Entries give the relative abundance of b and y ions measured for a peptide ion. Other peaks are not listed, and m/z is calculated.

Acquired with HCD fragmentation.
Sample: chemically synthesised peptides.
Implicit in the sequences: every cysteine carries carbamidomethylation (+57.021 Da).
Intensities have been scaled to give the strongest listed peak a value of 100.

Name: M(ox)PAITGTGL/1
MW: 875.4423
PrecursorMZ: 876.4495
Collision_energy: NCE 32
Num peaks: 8
189.123 6 y2
245.095 100 b2
290.171 7 y3
316.133 88 b3
429.217 43 b4
448.240 19 y5
530.264 14 b5
729.414 6 y8

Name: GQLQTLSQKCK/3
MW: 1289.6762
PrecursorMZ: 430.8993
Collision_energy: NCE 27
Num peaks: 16
147.113 5 y1
186.087 55 b2
299.171 5 b3
307.143 10 y2
325.668 12 y5^2+
382.210 7 y6^2+
427.230 1 b4
432.734 27 y7^2+
435.238 6 y3
496.763 31 y8^2+
528.278 2 b5
553.305 100 y9^2+
563.297 7 y4
650.329 33 y5
763.413 13 y6
864.461 43 y7

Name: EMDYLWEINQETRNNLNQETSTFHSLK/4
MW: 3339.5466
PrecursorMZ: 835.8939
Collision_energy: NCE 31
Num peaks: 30
147.113 36 y1
260.197 14 y2
261.090 35 b2
347.229 41 y3
376.117 62 b3
460.745 15 y8^2+
484.288 52 y4
539.181 30 b4
589.296 12 y10^2+
631.356 25 y5
646.318 21 y11^2+
652.265 34 b5
702.859 19 y12^2+
716.354 12 y18^3+
732.404 24 y6
754.368 11 y19^3+
792.063 17 y20^3+
819.436 64 y7
835.077 15 y21^3+
897.104 31 y22^3+
920.484 100 y8
945.477 29 y16^2+
1009.998 43 y17^2+
1049.526 71 y9
1074.027 23 y18^2+
1131.049 73 y19^2+
1177.585 33 y10
1187.591 57 y20^2+
1252.112 51 y21^2+
1291.628 35 y11